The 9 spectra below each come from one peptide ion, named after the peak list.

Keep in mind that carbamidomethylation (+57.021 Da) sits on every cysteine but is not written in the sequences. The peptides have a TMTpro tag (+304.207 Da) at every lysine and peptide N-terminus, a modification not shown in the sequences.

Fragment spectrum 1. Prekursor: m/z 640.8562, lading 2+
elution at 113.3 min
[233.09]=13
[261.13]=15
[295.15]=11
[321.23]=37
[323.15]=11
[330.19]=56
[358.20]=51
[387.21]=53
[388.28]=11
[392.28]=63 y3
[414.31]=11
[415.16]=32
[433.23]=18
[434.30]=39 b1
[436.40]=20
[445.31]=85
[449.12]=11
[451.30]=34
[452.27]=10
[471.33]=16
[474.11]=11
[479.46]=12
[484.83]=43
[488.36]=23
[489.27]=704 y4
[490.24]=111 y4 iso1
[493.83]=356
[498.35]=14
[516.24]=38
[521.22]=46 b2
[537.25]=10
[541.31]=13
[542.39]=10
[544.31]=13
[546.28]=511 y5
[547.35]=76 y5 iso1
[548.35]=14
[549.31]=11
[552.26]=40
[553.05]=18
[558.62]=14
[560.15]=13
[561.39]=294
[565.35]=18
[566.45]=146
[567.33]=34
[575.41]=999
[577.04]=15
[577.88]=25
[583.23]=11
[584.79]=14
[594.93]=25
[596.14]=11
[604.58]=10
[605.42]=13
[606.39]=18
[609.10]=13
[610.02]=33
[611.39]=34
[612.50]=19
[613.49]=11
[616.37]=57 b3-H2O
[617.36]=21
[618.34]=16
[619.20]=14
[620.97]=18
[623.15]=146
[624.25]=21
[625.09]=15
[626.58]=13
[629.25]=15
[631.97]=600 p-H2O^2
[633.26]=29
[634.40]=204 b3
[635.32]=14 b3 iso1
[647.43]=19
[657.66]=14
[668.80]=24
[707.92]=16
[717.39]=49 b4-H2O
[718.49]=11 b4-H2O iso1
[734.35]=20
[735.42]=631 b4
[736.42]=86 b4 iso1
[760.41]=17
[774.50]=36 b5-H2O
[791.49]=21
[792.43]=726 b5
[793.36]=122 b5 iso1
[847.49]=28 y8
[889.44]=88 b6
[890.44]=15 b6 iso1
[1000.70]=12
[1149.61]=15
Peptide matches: {"ESLTGPPYL": "99%"}

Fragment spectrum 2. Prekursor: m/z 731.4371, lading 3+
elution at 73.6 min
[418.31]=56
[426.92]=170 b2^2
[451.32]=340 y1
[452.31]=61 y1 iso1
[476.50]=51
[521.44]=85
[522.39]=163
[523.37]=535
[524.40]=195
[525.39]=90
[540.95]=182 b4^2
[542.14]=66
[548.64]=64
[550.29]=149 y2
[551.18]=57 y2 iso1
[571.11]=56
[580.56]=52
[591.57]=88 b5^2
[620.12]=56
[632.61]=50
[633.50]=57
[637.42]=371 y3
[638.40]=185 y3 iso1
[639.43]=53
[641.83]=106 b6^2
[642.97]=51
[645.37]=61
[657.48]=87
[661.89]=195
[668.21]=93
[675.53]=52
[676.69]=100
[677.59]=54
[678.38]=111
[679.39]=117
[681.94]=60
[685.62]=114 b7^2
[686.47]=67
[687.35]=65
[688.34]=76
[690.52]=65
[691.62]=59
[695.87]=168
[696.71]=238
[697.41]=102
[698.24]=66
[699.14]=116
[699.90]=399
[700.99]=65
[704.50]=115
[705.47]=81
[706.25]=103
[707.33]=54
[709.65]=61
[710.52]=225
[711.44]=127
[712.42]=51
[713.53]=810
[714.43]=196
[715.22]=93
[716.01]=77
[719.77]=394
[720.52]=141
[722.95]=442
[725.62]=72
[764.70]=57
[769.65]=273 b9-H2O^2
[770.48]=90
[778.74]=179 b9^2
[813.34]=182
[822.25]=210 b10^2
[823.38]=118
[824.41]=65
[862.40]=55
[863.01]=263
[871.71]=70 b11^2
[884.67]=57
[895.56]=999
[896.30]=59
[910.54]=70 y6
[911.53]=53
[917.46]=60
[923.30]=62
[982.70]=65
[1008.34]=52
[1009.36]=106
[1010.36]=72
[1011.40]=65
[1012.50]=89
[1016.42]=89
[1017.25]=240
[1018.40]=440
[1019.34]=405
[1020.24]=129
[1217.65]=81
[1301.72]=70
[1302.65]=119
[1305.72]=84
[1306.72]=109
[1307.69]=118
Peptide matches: {"KDVETTSSVSVK": "99%"}

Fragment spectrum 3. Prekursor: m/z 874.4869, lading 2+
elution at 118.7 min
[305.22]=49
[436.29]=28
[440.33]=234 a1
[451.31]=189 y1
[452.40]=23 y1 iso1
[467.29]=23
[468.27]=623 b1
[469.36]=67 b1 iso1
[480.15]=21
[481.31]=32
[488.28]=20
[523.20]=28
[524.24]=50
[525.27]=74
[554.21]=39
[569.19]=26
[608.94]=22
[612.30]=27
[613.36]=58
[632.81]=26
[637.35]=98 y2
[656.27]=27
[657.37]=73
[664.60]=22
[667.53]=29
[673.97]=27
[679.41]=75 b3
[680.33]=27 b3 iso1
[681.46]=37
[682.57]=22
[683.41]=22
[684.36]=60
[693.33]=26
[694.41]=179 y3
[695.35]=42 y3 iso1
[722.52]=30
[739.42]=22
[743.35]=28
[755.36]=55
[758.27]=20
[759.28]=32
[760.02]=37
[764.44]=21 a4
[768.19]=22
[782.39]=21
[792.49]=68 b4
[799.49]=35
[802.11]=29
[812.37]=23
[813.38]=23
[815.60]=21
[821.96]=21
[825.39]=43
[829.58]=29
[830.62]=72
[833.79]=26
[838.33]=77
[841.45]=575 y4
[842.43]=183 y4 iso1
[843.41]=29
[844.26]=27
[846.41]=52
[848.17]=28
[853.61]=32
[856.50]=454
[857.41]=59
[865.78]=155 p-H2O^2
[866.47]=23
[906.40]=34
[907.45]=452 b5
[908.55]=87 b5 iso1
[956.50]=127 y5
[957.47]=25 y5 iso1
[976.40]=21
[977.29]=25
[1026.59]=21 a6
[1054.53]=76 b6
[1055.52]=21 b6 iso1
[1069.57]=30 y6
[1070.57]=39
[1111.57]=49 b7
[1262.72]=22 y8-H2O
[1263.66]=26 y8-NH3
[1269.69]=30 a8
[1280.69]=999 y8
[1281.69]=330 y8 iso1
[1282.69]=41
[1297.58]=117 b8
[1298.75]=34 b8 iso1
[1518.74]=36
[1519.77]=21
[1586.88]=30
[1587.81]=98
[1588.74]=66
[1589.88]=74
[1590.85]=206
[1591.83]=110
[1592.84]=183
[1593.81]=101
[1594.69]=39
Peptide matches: {"YPNLDFGWK": "99%"}

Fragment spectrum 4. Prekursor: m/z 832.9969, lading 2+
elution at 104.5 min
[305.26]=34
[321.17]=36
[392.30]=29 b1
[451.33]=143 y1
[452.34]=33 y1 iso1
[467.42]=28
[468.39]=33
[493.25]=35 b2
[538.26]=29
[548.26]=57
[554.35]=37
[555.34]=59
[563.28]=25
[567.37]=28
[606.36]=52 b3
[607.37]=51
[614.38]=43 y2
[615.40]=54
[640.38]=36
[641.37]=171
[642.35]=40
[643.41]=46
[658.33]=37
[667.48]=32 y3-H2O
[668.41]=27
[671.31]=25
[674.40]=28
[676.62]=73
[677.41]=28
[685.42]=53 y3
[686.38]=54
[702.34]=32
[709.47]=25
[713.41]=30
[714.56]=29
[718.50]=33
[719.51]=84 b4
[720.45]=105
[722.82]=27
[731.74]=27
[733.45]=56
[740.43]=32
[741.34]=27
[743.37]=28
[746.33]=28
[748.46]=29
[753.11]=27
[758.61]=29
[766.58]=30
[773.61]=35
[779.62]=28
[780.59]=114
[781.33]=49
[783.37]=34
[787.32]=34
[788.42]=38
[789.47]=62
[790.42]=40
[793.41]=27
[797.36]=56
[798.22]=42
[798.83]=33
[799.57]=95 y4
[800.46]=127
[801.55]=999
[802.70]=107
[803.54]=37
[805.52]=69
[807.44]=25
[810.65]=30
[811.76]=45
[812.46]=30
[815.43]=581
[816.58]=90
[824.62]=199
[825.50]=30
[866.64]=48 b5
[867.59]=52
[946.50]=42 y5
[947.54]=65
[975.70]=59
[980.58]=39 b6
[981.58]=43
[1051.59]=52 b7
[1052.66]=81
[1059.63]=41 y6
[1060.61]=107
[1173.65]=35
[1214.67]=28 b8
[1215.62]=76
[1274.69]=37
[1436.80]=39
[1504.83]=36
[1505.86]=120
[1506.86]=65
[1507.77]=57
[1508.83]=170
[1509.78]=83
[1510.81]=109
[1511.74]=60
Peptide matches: {"STILFNAYK": "90%"}

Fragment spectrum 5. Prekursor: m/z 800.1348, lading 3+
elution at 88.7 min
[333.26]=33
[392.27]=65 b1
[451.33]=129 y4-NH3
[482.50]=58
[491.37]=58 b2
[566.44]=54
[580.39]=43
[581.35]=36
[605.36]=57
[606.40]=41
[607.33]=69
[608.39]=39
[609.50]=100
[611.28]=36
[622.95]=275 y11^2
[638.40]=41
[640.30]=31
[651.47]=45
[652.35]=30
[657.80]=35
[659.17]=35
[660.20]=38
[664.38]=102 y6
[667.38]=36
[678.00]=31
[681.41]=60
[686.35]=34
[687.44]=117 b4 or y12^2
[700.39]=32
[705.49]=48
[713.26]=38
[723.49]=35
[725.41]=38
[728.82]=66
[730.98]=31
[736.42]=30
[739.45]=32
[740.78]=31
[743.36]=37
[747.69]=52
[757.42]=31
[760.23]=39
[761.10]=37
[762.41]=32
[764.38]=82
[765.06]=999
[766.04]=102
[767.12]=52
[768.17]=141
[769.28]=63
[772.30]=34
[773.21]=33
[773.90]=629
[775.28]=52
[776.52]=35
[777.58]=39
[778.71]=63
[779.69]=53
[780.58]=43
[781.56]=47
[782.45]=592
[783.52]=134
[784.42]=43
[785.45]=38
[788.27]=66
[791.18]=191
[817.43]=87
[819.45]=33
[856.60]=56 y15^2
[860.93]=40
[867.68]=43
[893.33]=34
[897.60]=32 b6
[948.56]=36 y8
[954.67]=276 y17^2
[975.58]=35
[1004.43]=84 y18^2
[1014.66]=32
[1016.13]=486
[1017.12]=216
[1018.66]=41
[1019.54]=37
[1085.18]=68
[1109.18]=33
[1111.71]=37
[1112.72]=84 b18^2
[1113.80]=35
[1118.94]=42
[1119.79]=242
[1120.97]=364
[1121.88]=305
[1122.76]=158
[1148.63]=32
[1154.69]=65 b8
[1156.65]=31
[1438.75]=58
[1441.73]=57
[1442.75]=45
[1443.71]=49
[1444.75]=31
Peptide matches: {"SVPVPLQEAPQQRPVVPPR": "90%"}

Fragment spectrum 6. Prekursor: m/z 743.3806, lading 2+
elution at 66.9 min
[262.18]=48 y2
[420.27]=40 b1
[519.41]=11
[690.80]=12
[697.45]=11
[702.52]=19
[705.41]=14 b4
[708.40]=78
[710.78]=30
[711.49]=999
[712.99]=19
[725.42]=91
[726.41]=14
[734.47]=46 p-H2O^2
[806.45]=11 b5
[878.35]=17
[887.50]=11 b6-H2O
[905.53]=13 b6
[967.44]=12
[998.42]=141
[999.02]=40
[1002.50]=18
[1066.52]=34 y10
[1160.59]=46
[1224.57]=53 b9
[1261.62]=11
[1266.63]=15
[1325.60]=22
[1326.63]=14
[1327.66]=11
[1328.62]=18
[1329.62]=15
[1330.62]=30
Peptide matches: {"DVSVTVGM(ox)DSR": "90%"}

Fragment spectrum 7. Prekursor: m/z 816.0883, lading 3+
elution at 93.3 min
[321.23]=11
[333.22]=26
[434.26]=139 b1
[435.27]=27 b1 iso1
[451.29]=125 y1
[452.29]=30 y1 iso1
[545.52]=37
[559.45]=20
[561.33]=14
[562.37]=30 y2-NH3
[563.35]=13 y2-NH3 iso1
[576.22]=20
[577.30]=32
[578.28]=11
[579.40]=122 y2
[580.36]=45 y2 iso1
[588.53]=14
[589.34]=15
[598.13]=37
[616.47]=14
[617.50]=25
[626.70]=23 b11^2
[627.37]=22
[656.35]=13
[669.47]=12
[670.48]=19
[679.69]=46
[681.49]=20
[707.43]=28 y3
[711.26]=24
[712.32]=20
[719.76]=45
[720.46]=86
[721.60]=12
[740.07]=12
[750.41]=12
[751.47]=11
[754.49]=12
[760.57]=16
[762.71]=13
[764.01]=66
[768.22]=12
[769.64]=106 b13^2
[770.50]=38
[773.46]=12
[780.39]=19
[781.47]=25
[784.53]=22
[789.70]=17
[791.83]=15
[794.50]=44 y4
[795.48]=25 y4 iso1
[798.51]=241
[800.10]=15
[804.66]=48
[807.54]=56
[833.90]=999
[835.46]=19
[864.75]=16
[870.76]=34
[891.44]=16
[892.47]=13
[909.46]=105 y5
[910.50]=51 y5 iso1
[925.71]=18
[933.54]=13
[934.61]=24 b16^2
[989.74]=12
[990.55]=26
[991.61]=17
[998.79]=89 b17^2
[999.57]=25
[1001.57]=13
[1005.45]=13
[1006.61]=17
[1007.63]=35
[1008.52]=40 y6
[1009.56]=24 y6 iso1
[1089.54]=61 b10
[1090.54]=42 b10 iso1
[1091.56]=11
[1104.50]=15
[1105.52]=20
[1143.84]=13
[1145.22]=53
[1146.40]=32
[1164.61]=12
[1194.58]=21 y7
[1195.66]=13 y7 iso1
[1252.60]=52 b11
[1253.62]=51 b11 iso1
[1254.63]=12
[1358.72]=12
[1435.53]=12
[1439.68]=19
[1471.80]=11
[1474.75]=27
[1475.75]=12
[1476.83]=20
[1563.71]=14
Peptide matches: {"EPGSGSGGGVYWVDSQQK": "99%"}

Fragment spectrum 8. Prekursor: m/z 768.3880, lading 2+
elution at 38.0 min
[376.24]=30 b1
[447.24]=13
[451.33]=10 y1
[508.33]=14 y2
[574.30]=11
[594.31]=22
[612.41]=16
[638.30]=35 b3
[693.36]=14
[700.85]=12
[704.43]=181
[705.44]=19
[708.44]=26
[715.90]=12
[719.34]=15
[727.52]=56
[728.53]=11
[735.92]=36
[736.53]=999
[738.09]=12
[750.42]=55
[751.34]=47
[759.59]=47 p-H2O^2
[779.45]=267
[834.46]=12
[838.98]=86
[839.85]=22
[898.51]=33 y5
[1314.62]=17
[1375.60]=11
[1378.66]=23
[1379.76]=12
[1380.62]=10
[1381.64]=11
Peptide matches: {"AM(ox)DEM(ox)NGK": "90%"}

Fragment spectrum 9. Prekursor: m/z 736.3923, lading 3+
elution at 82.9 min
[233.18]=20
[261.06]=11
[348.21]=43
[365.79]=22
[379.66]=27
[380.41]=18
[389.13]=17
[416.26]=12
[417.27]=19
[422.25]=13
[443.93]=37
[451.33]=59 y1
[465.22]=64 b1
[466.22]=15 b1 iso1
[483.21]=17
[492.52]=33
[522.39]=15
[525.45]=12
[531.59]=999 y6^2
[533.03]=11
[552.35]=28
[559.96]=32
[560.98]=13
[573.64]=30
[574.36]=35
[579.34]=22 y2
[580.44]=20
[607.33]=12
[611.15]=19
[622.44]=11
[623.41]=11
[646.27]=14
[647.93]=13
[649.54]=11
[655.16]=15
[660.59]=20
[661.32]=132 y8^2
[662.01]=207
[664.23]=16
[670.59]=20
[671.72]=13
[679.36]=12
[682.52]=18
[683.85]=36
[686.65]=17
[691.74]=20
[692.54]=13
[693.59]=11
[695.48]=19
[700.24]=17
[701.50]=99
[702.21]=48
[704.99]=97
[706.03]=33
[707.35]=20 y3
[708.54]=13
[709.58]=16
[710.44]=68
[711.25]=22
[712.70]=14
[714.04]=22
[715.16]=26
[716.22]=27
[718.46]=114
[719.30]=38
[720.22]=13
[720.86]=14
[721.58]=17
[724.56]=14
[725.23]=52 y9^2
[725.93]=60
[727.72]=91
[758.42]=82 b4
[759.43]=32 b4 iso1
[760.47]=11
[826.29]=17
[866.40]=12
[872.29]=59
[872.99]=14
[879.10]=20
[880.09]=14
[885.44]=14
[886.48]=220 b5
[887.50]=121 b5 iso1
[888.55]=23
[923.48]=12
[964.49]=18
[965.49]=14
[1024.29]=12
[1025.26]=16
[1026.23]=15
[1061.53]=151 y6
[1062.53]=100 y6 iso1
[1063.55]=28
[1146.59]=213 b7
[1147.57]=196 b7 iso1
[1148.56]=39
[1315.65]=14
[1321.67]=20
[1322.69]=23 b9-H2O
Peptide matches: {"CPPVQPYPPCQQK": "99%"}

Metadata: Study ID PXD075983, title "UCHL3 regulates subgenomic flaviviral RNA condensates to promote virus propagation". The sample comes from Homo sapiens. The study asks which host proteins associate with Zika virus subgenomic flaviviral RNA (sfRNA) during infection. HEK293 cells expressing a BoxB-tagged sfRNA or a control RNA motif together with the BASU biotin ligase were infected with Zika virus or mock-infected, and biotinylated proteins were captured on streptavidin and quantified by isobaric-labelled LC-MS/MS. Biotin-labelled proteins captured on streptavidin magnetic beads, eluted by boiling, digested, TMT labelled, peptides fractionated; LC-MS/MS on Q Exactive Orbitrap. Sample details: strain: HEK293; material: streptavidin pulldown of cell lysate; extract: biotinylated proteins (BASU proximity labelling, streptavidin enrichment); mixed conditions: ZIKV sfRNA-BoxB or control RNA motif, Zika virus or mock infection. Proteins were cut into peptides with trypsin. Instrument used: Q Exactive HF. Fragmentation used: CID. Fragment m/z values are accurate only to about 0.5.